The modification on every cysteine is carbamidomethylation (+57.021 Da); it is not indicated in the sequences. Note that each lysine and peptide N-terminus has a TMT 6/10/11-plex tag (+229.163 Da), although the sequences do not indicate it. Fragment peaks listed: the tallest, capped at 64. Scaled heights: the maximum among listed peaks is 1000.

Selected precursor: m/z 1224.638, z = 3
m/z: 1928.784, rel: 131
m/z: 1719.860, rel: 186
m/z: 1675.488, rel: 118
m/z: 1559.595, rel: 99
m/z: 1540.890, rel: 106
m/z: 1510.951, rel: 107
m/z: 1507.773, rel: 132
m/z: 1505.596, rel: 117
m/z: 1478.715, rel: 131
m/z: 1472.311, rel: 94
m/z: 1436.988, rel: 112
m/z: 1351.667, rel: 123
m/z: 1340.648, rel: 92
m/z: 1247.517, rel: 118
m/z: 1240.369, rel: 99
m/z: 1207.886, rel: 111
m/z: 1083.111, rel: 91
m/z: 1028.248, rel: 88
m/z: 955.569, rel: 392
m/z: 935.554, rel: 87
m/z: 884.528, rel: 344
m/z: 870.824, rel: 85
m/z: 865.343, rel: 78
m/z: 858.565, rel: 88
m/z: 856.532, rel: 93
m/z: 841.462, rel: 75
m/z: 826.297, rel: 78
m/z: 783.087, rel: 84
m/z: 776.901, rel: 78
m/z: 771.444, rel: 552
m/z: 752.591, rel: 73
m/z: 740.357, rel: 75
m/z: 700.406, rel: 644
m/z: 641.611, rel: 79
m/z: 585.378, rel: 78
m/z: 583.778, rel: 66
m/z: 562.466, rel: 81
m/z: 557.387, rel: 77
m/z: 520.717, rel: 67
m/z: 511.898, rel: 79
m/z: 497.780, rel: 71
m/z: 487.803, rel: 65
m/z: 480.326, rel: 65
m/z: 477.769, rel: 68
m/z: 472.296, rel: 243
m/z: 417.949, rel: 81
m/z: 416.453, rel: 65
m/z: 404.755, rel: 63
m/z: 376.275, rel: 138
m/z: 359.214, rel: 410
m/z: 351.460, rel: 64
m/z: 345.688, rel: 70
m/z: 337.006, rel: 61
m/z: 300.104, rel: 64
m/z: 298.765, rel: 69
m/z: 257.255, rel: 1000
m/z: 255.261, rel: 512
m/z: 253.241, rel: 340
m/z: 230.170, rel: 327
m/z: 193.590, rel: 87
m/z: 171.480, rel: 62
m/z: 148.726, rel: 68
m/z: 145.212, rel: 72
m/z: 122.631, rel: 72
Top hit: ELIDAIAPTQCGNLNLPDRPCPTGTFNTK
Confidence in the match: 0.90
Modifications: only the fixed ones
Theoretical neutral mass: 3670.8853 Da
Share of listed intensity explained: 38%
Protein match: Uncharacterized protein (MGAL_10B025067, A0A8B6BE56)
Taxon: Mytilus galloprovincialis
Precursor neutral mass: 3670.892 Da
Stretches of unproven order: P8-L16, P17-D18, R19-T28
What each peak is:
* 230.17 = tag ion
* 359.21 = b1
* 376.28 = y1
* 472.30 = b2
* 557.39 = a3
* 585.38 = b3
* 700.41 = b4
* 771.44 = b5
* 856.53 = a6
* 884.53 = b6
* 955.57 = b7
* 1507.77 = y11
* 1719.86 = y13

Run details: The sample was prepared from Mytilus galloprovincialis. Sample details: run type: fraction series; material: gills; mixed conditions: control, solvent control (acetone) and TDCPP 10 µg/L at 7 and 28 days; extract: high pH reversed-phase peptide fraction; fraction: fraction 6. Protease: trypsin. Instrument = LTQ Orbitrap Elite.